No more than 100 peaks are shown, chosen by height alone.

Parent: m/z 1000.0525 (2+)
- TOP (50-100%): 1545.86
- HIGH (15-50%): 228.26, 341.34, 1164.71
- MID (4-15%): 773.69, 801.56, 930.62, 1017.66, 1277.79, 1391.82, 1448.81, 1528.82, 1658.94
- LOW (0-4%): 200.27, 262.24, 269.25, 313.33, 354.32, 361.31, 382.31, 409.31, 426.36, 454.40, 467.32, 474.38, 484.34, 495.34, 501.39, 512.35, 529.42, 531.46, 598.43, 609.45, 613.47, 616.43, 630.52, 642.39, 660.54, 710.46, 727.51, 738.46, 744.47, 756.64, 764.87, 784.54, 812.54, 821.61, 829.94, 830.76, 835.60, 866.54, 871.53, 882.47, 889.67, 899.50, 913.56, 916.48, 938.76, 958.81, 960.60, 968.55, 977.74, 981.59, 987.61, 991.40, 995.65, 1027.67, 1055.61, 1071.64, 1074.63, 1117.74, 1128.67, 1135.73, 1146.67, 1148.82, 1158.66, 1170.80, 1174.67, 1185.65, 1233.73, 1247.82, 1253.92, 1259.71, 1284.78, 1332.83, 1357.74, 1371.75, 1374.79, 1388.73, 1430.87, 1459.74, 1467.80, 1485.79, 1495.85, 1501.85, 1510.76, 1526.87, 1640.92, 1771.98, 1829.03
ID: (cam)-LGILPGNIFSEGNVGLVSR
Confidence: 0.85
Runners-up: none close
Elemental formula: C89H147N25O27
Precursor mass error: +0.3 ppm
Share of listed intensity explained: 72%
Bonds covered: 12 of 18
Precursor neutral mass: 1998.090 Da
Order taken from the database: G12-V14, G15-R19
Peak labels:
- y5, 531.46
- y8, 801.56
- y9, 930.62
- y10, 1017.66
- y11, 1164.71
- y12, 1277.79
- y13, 1391.82
- y14, 1448.81
- y15, 1545.86
- y15^2, 773.69
- y16, 1658.94
- y18, 1829.03
- b2, 228.26
- b3, 341.34
- b4, 454.40
- y15-NH3, 1528.82
- a3, 313.33

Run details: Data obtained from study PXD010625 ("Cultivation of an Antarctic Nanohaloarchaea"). Sample conditions: run type: fraction series; organism: Candidatus Nanohaloarchaeum antarcticus with Halorubrum lacusprofundi (enrichment co-culture); material: cells (whole cell protein extract); extract: SDS-PAGE gel slice, in-gel trypsin digest; fraction: gel slice below 52 kDa. Proteolytic enzyme: trypsin. Instrument | Orbitrap Fusion Lumos. Fragments were measured at unit resolution, so match them within 0.5 m/z.